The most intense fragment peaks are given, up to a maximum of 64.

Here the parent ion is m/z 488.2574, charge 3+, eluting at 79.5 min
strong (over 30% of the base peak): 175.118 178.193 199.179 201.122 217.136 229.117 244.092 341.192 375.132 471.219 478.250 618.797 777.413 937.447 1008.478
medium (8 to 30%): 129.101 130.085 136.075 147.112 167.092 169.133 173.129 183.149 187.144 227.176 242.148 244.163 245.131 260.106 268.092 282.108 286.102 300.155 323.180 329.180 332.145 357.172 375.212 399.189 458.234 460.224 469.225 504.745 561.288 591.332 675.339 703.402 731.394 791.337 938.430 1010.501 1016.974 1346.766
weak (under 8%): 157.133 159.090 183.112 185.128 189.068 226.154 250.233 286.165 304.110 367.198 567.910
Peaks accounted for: 147.112 = y1 +K; 341.192 = y2 +H(cam); 478.250 = y3 +H; 591.332 = y4 +I; 777.413 = y5 +W; 937.447 = y6 +C(cam); 469.225 = y6++; 1008.478 = y7 +A; 504.745 = y7++; 561.288 = y8++ +I; 618.797 = y9++ +D; 675.339 = y10++ +L; 227.176 = b2 +LL; 129.101 = y1-H2O; 130.085 = y1-NH3; 323.180 = y2-H2O; 199.179 = a2; 300.155 = int(DIA); 159.090 = W immonium
Candidate: LLDIAC(cam)WIHH(cam)K
Reliability: 90%
PTMs: carbamidomethylation on C6 and carbamidomethylation on H10
Chemical formula: C67H103N19O16S
Monoisotopic mass: 1461.7551 Da
Precursor mass error: -3.2 ppm
Bond coverage: 10 of 10
Protein match: Cathepsin D (CTSD, P07339)
Residues: 112-122
Precursor neutral mass: 1461.750 Da
Residues the ladder does not order: none

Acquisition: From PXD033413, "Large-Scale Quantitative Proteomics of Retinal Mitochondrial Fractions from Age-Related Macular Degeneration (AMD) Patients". This sample is of Homo sapiens origin. Conditions of this sample: material: retinal pigment epithelium, organelle-enriched fraction; clinical group: early AMD (Minnesota Grading System stage 2). The proteins underwent trypsin digestion. The instrument used was Orbitrap Fusion Lumos.